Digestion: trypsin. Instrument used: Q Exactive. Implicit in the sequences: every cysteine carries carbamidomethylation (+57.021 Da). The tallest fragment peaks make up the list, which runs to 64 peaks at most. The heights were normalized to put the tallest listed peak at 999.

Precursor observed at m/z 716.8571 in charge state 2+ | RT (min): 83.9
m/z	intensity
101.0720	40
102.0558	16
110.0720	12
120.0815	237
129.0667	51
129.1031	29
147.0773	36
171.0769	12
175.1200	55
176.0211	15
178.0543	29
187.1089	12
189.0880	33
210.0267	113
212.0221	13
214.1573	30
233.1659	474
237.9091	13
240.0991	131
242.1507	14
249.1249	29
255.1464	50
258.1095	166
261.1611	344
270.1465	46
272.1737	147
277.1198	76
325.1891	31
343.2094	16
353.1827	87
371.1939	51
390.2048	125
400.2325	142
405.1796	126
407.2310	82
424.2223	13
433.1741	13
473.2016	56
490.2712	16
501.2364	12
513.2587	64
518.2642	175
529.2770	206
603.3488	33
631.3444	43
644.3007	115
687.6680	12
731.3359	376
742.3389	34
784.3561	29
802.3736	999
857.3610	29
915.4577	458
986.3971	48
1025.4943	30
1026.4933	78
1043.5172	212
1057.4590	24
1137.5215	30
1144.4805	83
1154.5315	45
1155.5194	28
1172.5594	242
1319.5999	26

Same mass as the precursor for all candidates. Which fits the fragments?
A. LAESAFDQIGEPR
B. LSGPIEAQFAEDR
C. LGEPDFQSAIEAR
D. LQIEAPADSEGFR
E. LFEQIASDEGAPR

Option E, LFEQIASDEGAPR.

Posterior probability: 99%
Peak assignments: 175.12: y1, 272.17: y2, 343.21: y3, 400.23: y4, 529.28: y5, 644.30: y6, 731.34: y7, 802.37: y8, 915.46: y9, 1043.52: y10, 1172.56: y11, 261.16: b2, 390.20: b3, 518.26: b4, 631.34: b5, 255.15: y2-NH3, 784.36: y8-H2O, 1026.49: y10-NH3, 513.26: y10-H2O++, 501.24: b4-NH3, 233.17: a2, 490.27: a4, 603.35: a5, 129.07: internal-GA, 214.16: internal-QI-CO, 240.10: internal-EQ-H2O, 242.15: internal-QI, 249.12: internal-FE-CO, 258.11: internal-EQ, 277.12: internal-FE, 353.18: internal-EQI-H2O, 371.19: internal-EQI, 405.18: internal-FEQ, 101.07: imm(Q), 102.06: imm(E), 120.08: imm(F)